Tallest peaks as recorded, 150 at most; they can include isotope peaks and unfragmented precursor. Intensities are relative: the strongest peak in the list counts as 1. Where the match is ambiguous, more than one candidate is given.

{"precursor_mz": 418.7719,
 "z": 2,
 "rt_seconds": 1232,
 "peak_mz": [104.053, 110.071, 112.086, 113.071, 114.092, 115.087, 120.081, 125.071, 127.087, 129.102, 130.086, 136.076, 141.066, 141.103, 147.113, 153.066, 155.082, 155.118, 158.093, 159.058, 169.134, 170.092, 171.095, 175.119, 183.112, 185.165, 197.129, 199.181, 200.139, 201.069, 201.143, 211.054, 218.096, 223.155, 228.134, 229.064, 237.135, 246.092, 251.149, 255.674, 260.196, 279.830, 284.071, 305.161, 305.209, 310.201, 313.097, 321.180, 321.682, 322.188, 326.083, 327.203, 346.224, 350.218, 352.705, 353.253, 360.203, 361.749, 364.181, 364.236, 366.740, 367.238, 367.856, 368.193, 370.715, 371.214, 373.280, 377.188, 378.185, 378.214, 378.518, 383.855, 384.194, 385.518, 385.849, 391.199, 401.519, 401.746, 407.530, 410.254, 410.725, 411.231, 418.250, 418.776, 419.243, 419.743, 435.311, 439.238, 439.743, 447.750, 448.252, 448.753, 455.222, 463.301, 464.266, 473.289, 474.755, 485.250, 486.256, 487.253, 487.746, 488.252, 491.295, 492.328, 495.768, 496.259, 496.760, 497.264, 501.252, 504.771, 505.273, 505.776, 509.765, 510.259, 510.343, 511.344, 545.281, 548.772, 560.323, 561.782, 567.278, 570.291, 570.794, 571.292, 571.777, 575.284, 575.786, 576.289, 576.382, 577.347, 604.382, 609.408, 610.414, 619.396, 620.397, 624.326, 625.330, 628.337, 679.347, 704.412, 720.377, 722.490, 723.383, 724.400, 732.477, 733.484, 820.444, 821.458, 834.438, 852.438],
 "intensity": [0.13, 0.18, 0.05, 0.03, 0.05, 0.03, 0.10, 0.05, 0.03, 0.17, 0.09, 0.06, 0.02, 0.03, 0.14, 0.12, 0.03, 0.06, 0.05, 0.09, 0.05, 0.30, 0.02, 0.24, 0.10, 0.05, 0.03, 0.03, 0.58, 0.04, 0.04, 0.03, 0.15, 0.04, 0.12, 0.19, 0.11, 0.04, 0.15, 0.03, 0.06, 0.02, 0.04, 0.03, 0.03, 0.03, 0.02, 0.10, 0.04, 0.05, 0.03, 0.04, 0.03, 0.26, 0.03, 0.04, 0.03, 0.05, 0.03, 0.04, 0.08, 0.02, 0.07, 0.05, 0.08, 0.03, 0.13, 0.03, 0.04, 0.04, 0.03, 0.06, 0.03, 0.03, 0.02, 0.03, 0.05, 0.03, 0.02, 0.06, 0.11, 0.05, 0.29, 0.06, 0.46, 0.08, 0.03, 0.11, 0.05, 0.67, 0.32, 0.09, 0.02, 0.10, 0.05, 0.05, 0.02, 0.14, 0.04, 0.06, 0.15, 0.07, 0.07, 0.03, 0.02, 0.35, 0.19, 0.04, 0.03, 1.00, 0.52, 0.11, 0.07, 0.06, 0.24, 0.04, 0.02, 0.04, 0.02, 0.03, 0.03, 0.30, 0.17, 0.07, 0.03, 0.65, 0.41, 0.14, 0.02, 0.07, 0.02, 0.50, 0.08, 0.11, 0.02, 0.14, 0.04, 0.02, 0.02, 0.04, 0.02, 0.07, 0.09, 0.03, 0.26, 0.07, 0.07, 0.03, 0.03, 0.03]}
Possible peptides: {"NLVHLLK": 0.99}
Elemental formula: C39H69N11O9; Theoretical neutral mass: 835.5280 Da; Mass error: +1.5 ppm; Bond coverage: 6 of 6; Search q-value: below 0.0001; Taxon: Akkermansia muciniphila
Marked peaks: 110.071: imm. H; 129.102: y1-H2O; 130.086: y1-NH3; 147.113: y1; 200.139: a2; 201.143: a2+i; 228.134: b2; 255.674: y4²⁺; 260.196: y2; 305.209: y5²⁺; 327.203: b3; 350.218: int(LVH); 361.749: y6²⁺; 364.236: int(HLL); 373.280: y3; 410.254: prec-NH3²⁺; 463.301: int(LVHL); 464.266: b4; 492.328: y4-H2O; 510.343: y4; 511.344: y4+i; 560.323: b5-NH3; 577.347: b5; 609.408: y5; 610.414: y5+i; 722.490: y6

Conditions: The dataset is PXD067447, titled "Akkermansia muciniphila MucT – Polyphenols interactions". Taxonomy: Akkermansia muciniphila ATCC BAA-835. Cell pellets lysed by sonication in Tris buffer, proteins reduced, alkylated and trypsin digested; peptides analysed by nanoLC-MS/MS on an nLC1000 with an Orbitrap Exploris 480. Sample conditions: strain: MucT (ATCC BAA-835); material: cells; medium: basal medium; treatment: vehicle control; time: 21 h. Proteolytic enzyme: trypsin. Setup: Orbitrap Exploris 480, HCD.